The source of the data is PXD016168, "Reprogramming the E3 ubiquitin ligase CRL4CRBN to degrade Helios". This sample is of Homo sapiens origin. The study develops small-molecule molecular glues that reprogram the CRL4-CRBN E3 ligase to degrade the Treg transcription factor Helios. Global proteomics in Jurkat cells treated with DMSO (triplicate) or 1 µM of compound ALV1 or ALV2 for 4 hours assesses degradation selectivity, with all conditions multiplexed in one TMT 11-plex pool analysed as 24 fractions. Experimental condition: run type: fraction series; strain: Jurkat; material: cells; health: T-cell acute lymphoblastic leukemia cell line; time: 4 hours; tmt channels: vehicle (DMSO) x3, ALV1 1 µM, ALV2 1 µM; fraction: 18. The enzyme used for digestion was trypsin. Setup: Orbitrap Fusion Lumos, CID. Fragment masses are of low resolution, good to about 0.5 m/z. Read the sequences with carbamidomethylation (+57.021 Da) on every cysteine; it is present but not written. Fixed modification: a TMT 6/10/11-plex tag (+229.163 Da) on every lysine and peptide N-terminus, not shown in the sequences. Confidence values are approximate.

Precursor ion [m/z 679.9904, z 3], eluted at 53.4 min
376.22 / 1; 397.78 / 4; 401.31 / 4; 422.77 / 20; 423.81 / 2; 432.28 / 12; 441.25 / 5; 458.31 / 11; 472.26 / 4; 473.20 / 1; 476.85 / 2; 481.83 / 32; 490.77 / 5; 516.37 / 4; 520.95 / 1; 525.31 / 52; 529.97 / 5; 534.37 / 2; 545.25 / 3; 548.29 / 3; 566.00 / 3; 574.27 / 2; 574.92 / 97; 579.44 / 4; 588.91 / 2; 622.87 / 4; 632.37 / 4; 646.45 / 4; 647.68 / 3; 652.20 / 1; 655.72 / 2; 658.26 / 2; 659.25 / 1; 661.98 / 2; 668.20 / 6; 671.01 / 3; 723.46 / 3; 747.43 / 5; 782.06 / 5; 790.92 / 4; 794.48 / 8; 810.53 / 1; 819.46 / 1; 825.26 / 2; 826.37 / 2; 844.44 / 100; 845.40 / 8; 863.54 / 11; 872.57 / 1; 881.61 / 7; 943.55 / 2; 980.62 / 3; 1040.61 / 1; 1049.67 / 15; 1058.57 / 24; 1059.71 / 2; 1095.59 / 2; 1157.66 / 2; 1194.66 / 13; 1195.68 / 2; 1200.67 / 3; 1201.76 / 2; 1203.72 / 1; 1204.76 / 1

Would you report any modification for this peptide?
Yes. The peptide carries the following: formylation on S8.

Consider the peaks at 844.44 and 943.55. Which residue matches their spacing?
The peaks are 99.11 apart, matching valine (V) with residue mass 99.07.

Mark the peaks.
401.31 y3 +PER, 458.31 y4 +G, 632.37 y6 +SS, 747.43 y7 +D, 844.44 y8 +P, 422.77 y8²⁺, 943.55 y9 +V, 472.26 y9²⁺, 1058.57 y10 +S[Formyl], 529.97 y10²⁺, 1157.66 y11 +V, 579.44 y11²⁺, 622.87 y12²⁺ +S, 723.46 b4, 794.48 b5 +A, 881.61 b6 +S, 980.62 b7 +V, 1095.59 b8 +S[Formyl], 1194.66 b9 +V, 646.45 b10²⁺ +P, 790.92 b13²⁺ +DSS, 863.54 b6-H2O, 588.91 b9-H2O²⁺, 845.40 y8+i, 1059.71 y10+i, 1195.68 b9+i

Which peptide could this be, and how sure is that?
TDYNASVS[Formyl]VPDSSGPER
Reliability: strong

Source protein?
Heterogeneous nuclear ribonucleoprotein K (HNRNPK, P61978), residues 70 to 86.

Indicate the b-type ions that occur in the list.
b4, b5, b6, b7, b8, b9, b10 and b13.

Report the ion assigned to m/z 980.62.
The peak at m/z 980.62 comes from b7, that is, the first 7 residues (TDYNASV), charge 1+.

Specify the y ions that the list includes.
y3, y4, y6, y7, y8, y9, y10, y11 and y12.